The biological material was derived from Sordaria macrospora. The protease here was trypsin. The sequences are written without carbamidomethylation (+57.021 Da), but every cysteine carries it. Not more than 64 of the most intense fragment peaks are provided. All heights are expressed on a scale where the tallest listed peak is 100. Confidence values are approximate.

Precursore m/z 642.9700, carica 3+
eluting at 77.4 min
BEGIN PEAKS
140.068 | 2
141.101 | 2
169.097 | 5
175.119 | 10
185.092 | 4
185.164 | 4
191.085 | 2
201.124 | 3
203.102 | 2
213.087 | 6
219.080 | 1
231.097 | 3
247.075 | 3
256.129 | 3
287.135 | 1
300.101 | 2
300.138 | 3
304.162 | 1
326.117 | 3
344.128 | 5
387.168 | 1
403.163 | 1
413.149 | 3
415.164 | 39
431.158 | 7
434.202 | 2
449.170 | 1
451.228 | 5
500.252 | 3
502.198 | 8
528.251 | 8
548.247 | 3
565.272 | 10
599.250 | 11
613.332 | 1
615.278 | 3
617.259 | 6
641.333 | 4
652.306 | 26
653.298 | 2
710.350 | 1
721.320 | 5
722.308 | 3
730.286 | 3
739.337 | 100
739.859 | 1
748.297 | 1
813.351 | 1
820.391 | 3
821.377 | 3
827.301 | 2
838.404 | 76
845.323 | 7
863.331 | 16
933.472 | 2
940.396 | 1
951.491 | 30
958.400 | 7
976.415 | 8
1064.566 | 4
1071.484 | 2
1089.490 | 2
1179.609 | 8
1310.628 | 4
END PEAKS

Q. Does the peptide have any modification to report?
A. Negative.

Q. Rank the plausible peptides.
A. ETMSPAMDILVSSNFER, 0.99

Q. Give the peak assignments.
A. 175.119 y1 +R, 304.162 y2 +E, 451.228 y3 +F, 565.272 y4 +N, 652.306 y5 +S, 739.337 y6 +S, 838.404 y7 +V, 951.491 y8 +L, 1064.566 y9 +I, 1179.609 y10 +D, 1310.628 y11 +M, 739.859 y13++ +PA, 231.097 b2 +ET, 449.170 b4 +MS, 617.259 b6 +PA, 748.297 b7 +M, 863.331 b8 +D, 976.415 b9 +I, 1089.490 b10 +L, 287.135 y2-NH3, 434.202 y3-NH3, 548.247 y4-NH3, 721.320 y6-H2O, 722.308 y6-NH3, 820.391 y7-H2O, 821.377 y7-NH3, 933.472 y8-H2O, 213.087 b2-H2O, 344.128 b3-H2O, 431.158 b4-H2O, 599.250 b6-H2O, 730.286 b7-H2O, 845.323 b8-H2O, 958.400 b9-H2O, 1071.484 b10-H2O, 203.102 a2, 141.101 internal PA-CO, 169.097 internal PA, 185.092 internal SP, 191.085 internal MS-CO, 219.080 internal MS, 247.075 internal MD, 256.129 internal SPA, 300.138 internal PAM, 387.168 internal MSPA, 415.164 internal PAMD, 528.251 internal PAMDI, 641.333 internal PAMDIL

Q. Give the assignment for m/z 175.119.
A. m/z: 175.119 | Ion: y1 | Description: the last residue (R), charge 1+

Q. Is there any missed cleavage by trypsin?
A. None present.

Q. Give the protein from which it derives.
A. Threonine synthase (SMACR_08873, A0A8S8ZFR0), residues 358 to 374.

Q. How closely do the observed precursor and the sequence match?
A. +1.0 ppm, based on a calculated m/z of 642.9694.